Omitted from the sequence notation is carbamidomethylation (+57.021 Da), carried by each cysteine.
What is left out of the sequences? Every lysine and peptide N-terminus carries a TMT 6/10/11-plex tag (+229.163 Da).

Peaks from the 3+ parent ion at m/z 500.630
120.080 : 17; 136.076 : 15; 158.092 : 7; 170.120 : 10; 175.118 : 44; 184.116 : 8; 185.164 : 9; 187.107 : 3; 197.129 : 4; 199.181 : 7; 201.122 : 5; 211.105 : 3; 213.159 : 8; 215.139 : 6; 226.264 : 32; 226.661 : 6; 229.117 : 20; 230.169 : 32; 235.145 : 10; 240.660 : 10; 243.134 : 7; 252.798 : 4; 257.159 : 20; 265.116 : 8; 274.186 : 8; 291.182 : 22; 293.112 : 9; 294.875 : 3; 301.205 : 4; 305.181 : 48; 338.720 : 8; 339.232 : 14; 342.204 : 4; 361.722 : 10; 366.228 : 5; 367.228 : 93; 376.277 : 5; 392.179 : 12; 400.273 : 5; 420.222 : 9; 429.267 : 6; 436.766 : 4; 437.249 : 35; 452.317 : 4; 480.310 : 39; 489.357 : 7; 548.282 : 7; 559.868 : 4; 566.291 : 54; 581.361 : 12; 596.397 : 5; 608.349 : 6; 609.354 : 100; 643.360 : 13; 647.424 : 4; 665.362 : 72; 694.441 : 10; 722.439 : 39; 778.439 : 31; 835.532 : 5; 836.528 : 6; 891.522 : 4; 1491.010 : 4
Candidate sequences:
#1 HLELLVEYVR (secure)
PTMs: only the fixed ones | Elemental formula: C67[13C]4H115N16[15N]O18 | Bonds covered: 9 of 9 | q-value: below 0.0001 | From protein: Ubiquinol-cytochrome c reductase complex assembly factor 1 (UQCC1, Q9NVA1) | Location: 244-253 | Measured neutral mass: 1498.868 Da | Residues whose order the peaks leave open: none
Interpreted peaks: imm. Y (136.076), y1-NH3 (158.092), y1 (175.118), b1^2 (184.116), int LV-CO (185.164), int VE-CO (201.122), int VE-H2O (211.105), int LV (213.159), int LE-CO (215.139), int VE (229.117), tag ion (230.169), b2^2 (240.660), int LE (243.134), y2-NH3 (257.159), int EY-CO (265.116), y2 (274.186), int EY (293.112), b3^2 (305.181), a1 (339.232), int LVE (342.204), b4^2 (361.722), b1 (367.228), int VEY (392.179), y3-NH3 (420.222), y3 (437.249), a2 (452.317), b2 (480.310), y4-H2O (548.282), y4 (566.291), a3 (581.361), b3 (609.354), y5 (665.362), a4 (694.441), b4 (722.439), y6 (778.439), y7 (891.522)

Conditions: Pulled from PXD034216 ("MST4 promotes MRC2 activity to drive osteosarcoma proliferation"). Organism(s): Homo sapiens. The sample: strain: SaOS-2; material: osteosarcoma cells; tmt mix: MST4 overexpression and empty vector control, three replicates each. The proteins were cleaved with trypsin. Mass spectrometer Orbitrap Fusion, fragmentation HCD.